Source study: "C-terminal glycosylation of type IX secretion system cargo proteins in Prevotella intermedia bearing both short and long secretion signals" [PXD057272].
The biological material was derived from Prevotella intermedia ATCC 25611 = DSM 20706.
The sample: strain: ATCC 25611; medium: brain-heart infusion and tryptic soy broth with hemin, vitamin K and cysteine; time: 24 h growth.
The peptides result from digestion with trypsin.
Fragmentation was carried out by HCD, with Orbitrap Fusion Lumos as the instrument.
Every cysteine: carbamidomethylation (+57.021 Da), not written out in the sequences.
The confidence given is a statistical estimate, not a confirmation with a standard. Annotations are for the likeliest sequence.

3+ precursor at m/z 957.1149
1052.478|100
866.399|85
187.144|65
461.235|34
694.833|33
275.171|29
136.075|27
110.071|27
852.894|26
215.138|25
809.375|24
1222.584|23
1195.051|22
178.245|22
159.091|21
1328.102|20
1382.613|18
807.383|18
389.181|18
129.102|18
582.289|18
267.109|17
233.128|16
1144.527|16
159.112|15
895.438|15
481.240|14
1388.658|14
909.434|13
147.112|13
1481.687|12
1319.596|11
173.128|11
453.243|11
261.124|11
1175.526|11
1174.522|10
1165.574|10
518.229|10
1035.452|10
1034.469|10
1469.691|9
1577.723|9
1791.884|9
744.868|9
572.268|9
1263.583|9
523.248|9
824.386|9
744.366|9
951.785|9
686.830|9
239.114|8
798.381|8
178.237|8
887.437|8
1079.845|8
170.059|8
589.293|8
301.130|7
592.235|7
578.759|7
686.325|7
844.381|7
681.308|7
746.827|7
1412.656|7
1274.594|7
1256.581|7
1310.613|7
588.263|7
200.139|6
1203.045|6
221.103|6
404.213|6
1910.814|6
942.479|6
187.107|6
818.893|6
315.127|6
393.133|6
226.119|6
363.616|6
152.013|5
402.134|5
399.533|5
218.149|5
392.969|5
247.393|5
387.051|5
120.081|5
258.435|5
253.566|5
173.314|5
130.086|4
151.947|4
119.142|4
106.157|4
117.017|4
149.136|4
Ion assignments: 147.11 = y1 | 218.15 = y2 | 275.17 = y3 | 404.21 = y4 | 461.24 = y5 | 589.29 = y6 | 809.38 = y8 | 866.40 = y9 | 1052.48 = y10 | 1222.58 = y12 | 1382.61 = y13 | 1481.69 = y14 | 1144.53 = y21^2 | 1195.05 = y22^2 | 1263.58 = y23^2 | 1328.10 = y24^2 | 215.14 = b2 | 481.24 = b4 | 582.29 = b5 | 942.48 = b8 | 1388.66 = b12 | 694.83 = b12^2 | 744.37 = b13^2 | 824.39 = b14^2 | 852.89 = b15^2 | 909.43 = b16^2 | 129.10 = y1-18 | 130.09 = y1-17 | 200.14 = y2-18 | 572.27 = y6-17 | 1034.47 = y10-18 | 1035.45 = y10-17 | 518.23 = y10-17^2 | 1319.60 = y24-17^2 | 686.33 = b12-17^2 | 844.38 = b15-17^2 | 187.14 = a2 | 453.24 = a4 | 221.10 = internal-HT-18 | 239.11 = internal-HT | 267.11 = internal-EH | 301.13 = internal-WGG | 315.13 = internal-QGE | 110.07 = Imm-H | 120.08 = Imm-F | 136.08 = Imm-Y | 159.09 = Imm-W | 686.83 = b12-17^2 iso1 | 744.87 = b13^2 iso1
Assignment: TIEHTGFRPSFDVCGIWGGYQGEGAK
Certainty: 99%
Runners-up: none
Chemical formula: C128H185N35O39S
Calculated mass: 2868.3290 Da
Explained intensity: 69%
Backbone bonds with an ion: 18 of 25
Peptide ends: one end was not made by the enzyme
Stretches of unproven order: T1-I2, G6-R8, P9-D12, G19-Y20